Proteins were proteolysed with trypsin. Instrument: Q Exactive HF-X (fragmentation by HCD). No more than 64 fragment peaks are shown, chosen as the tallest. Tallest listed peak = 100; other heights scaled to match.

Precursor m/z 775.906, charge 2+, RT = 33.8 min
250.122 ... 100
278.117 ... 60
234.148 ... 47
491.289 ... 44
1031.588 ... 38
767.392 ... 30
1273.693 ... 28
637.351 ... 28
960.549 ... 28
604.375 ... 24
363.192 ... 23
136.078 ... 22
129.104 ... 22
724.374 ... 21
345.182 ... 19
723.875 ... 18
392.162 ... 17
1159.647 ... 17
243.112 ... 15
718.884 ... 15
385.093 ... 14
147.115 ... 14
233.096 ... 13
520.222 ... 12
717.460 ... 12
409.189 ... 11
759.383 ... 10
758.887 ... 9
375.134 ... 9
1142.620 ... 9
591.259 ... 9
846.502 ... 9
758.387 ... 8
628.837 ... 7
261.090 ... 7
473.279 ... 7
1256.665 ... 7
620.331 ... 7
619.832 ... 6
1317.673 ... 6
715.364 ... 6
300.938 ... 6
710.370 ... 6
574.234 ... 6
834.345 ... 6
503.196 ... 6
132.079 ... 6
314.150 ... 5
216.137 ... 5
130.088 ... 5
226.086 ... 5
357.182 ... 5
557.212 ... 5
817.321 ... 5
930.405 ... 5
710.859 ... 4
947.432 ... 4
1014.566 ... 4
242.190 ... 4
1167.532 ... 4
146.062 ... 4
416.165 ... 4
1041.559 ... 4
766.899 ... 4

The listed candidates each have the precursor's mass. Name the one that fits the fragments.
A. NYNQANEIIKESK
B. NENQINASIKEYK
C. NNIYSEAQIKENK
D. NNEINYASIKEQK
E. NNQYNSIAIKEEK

Option A, NYNQANEIIKESK. How many b and y ions does each candidate match? 19 for A, 2 for B, 2 for C, 2 for D and 4 for E.

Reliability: 0.99
Fragment ions:
129.104 y1-H2O
130.088 y1-NH3
136.078 Y immonium
147.115 y1
216.137 y2-H2O
234.148 y2
242.190 IK internal
243.112 NQ internal
250.122 a2
261.090 b2-NH3
278.117 b2
314.150 NQA internal
345.182 y3-H2O
357.182 NEI internal
363.192 y3
375.134 b3-NH3
392.162 b3
473.279 y4-H2O
491.289 y4
503.196 b4-NH3
520.222 b4
574.234 b5-NH3
591.259 b5
604.375 y5
628.837 y11-NH3²⁺
637.351 y11²⁺
710.370 y12-NH3²⁺
717.460 y6
718.884 y12²⁺
766.899 parent-H2O²⁺
767.392 parent-NH3²⁺
817.321 b7-NH3
834.345 b7
846.502 y7
930.405 b8-NH3
947.432 b8
960.549 y8
1014.566 y9-NH3
1031.588 y9
1142.620 y10-NH3
1159.647 y10
1256.665 y11-NH3
1273.693 y11
1317.673 b11